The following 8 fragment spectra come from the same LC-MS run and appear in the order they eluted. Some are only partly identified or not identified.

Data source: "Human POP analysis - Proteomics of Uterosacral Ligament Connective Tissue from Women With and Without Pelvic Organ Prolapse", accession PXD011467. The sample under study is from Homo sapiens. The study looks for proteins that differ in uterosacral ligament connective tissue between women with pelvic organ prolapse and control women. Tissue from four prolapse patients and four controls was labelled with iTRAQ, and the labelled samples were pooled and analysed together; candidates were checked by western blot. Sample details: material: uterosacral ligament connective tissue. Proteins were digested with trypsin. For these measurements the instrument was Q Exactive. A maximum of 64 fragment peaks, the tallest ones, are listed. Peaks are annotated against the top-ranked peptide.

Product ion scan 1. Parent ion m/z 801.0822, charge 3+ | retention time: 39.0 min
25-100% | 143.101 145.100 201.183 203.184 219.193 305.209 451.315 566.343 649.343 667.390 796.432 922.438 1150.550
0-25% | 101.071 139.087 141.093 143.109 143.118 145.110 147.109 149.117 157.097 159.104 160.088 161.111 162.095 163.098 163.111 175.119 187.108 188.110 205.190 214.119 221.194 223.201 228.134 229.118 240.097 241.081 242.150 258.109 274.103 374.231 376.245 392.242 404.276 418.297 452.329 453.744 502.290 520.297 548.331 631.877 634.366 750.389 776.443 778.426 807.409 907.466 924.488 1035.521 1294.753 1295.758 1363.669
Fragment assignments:
451.315  y1
1150.550  b8
922.438  b6
667.390  y3
649.343  b3
305.209  intact tag
566.343  y2
796.432  y4
520.297  b2
392.242  b1
907.466  y5-NH3
750.389  b4
101.071  imm Q
453.744  y5-H2O^2
924.488  y5
1035.521  b7
1363.669  b11
228.134  GGL internal
778.426  y4-H2O
548.331  y2-H2O
274.103  TGD internal
807.409  b5
214.119  VGG internal
502.290  b2-H2O
Hits:
#1 (itraq8)-SQETGDLDVGGLQETDK(itraq8) at M+1	0.99
Cleavages seen: 14 of 16; Protein: Fibulin-1 (FBLN1, P23142); Position in protein: 147-163; Species: Homo sapiens; Observed mass: 2400.225 Da (M+1 peak)

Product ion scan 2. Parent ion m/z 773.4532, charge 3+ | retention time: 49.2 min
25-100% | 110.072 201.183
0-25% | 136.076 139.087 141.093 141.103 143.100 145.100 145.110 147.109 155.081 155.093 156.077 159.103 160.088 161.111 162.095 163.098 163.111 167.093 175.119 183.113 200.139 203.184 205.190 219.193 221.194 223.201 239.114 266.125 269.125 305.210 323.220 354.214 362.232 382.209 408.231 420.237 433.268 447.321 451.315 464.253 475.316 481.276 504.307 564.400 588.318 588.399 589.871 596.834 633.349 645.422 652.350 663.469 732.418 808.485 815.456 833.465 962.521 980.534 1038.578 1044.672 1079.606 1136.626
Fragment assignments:
110.072  imm H
451.315  y1
564.400  y2
269.125  PGN internal
433.268  b1
633.349  b3
305.210  intact tag
732.418  b4
382.209  PGNL internal
1044.672  y7
833.465  b5
1136.626  b8
663.469  y3
815.456  b5-H2O
504.307  b2
980.534  b6
1079.606  b7
481.276  PGNLV internal
962.521  b6-H2O
Hits:
#1 (itraq8)-QAEVTFVGHPGNLVIK(itraq8) at M+1	0.99
Cleavages seen: 12 of 15; Protein: Nidogen-1 (NID1, P14543); Position in protein: 519-534; Species: Homo sapiens; Observed mass: 2317.338 Da (M+1 peak)

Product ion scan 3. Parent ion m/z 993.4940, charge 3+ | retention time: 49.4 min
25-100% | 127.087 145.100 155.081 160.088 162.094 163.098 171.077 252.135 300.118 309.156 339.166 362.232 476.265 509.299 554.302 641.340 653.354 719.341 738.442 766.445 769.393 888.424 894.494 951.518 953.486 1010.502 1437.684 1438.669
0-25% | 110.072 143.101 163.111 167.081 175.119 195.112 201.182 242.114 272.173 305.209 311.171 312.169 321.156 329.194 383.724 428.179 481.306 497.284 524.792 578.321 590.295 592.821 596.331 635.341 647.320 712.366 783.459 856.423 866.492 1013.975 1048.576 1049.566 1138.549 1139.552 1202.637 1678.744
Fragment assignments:
953.486  y11
1010.502  y12
641.340  y7
252.135  PGP internal
362.232  b1
509.299  b2
339.166  PGPS internal
309.156  GPPG internal
329.194  y3
175.119  y1
1139.552  y13
242.114  GPS internal
272.173  y2
481.306  a2
312.169  y3-NH3
Hits:
#1 (itraq8)-GFTGLQGLPGPPGPSGDQ(deam)GASGPAGPSGPR	0.30
#2 (itraq8)-GFTGLQ(deam)GLPGPPGPSGDQGASGPAGPSGPR	0.25
#3 (itraq8)-GFTGLQGLPGPPGPSGDQGASGPAGPSGPR at M+1	0.20
Either deamidation, or the instrument picked a heavier isotope.
Observed mass: 2977.460 Da

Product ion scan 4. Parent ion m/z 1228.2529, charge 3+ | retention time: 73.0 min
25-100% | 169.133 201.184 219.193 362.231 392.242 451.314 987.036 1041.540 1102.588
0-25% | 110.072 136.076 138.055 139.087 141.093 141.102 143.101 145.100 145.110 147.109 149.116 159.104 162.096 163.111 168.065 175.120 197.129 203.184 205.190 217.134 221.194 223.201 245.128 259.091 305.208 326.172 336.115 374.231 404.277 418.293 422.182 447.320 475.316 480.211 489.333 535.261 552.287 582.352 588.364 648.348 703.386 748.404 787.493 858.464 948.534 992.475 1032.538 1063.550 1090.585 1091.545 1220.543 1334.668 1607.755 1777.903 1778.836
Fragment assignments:
392.242  b1
451.314  y1
1102.588  y6
136.076  imm Y
305.208  intact tag
1220.543  b9
858.464  y4
582.352  y2
703.386  b4
588.364  b3
Hits:
#1 (itraq8)-SPVDESGDEVQYGDVPVENGMAPFFEMK(itraq8) at M+1	0.55
#2 (itraq8)-SPVDESGDEVQYGDVPVEN(deam)GMAPFFEMK(itraq8)	0.30
Either deamidation, or the instrument picked a heavier isotope.
Protein: Palladin (PALLD, Q8WX93); Position in protein: 979-1006; Species: Homo sapiens; Observed mass: 3681.737 Da (M+1 peak)

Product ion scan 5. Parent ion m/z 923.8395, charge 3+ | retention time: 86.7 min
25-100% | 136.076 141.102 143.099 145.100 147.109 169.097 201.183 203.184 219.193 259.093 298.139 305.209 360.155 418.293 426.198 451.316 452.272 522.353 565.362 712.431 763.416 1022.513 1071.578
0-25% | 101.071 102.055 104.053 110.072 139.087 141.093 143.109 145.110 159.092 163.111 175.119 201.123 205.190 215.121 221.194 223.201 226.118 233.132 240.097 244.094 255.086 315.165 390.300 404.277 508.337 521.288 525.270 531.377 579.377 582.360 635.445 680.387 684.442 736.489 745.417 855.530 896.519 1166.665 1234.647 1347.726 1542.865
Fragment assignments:
451.316  y1
136.076  imm Y
712.431  b3
522.353  y2
565.362  b2
426.198  PAEQ internal
298.139  PAE internal
305.209  intact tag
360.155  PFD internal
1071.578  b6
896.519  y5
1347.726  b8
736.489  y4
102.055  imm E
684.442  a3
1234.647  b7
101.071  imm Q
635.445  y3
Hits:
#1 (itraq8)-FIFPFDYLPAEQVC(cam)TIAK(itraq8) at M+2	0.98
Cleavages seen: 10 of 17; Protein: Dysferlin (DYSF, O75923); Position in protein: 1871-1888; Species: Homo sapiens; Observed mass: 2768.497 Da (M+2 peak)

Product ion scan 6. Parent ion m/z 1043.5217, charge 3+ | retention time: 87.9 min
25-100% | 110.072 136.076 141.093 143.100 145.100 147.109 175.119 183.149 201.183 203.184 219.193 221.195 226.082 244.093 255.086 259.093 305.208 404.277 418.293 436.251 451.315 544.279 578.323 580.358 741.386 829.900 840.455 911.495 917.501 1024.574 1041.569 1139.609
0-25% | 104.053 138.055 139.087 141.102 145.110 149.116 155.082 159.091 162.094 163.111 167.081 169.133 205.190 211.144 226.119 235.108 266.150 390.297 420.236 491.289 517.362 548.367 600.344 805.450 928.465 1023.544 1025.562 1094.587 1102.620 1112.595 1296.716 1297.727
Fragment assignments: no assignments
Hits: unassigned
Observed mass: 3127.543 Da

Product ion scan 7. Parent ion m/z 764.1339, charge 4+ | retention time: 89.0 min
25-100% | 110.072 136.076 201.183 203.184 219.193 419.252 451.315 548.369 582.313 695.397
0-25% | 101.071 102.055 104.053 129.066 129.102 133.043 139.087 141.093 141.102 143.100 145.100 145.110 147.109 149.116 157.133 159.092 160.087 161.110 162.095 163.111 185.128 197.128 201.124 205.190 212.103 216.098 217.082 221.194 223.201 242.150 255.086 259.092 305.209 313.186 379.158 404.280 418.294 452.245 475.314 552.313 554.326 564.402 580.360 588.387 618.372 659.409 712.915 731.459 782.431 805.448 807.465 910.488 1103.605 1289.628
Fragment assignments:
451.315  y1
136.076  imm Y
110.072  imm H
548.369  y2
582.313  b2
695.397  b3
419.252  b1
305.209  intact tag
910.488  b5
101.071  imm Q
104.053  imm M
102.055  imm E
554.326  a2
216.098  SQ internal
782.431  b4
201.124  IS internal
217.082  SE internal
807.465  y4
1289.628  b8
185.128  IA internal
379.158  SQY internal
157.133  IA-CO internal
Hits:
#1 (itraq8)-NYISQYSEIAIQ(deam)MMMHMQPK(itraq8) at M+1	0.55
#2 (itraq8)-NYISQYSEIAIQMMMHMQPK(itraq8) at M+2	0.35
Either deamidation, or the instrument picked a heavier isotope.
Protein: Prosaposin (PSAP, P07602); Position in protein: 243-262; Species: Homo sapiens; Observed mass: 3052.506 Da (M+1 peak)

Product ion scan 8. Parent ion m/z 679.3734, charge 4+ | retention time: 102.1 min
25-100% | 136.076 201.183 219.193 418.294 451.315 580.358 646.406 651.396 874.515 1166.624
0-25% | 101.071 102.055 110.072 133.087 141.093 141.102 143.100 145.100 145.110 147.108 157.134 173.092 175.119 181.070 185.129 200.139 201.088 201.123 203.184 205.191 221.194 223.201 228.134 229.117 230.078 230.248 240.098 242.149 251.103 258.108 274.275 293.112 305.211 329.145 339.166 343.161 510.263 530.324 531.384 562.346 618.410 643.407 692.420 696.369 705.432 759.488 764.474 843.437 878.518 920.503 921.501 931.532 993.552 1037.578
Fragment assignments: no assignments
Hits: no reliable match
Observed mass: 2713.464 Da